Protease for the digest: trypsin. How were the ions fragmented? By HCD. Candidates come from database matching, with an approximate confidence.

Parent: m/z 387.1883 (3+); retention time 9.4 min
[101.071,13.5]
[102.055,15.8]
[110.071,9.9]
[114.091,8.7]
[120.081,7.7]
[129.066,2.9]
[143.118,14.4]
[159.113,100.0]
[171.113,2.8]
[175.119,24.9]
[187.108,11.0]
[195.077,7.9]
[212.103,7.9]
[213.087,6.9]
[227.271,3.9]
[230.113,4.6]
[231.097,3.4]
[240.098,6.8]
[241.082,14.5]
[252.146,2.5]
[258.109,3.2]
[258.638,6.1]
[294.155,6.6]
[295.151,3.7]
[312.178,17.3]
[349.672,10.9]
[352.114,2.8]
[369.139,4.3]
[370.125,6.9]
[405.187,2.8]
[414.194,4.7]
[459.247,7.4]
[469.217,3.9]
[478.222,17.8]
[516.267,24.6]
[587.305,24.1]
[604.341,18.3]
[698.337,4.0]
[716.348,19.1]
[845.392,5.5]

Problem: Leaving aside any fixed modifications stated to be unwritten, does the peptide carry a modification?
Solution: Nope.

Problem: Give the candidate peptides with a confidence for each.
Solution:
* SVQEEAGFHR (0.99)

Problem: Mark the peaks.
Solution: 175.119 = y1, 312.178 = y2, 459.247 = y3, 516.267 = y4, 258.638 = y4++, 587.305 = y5, 294.155 = y5++, 716.348 = y6, 845.392 = y7, 187.108 = b2, 295.151 = y2-NH3, 698.337 = y6-H2O, 349.672 = y6-H2O++, 414.194 = y7-H2O++, 478.222 = y8-H2O++, 159.113 = a2, 129.066 = int. AG, 230.113 = int. QE-CO, 240.098 = int. QE-H2O, 258.109 = int. QE, 101.071 = imm(Q), 102.055 = imm(E), 110.071 = imm(H), 120.081 = imm(F)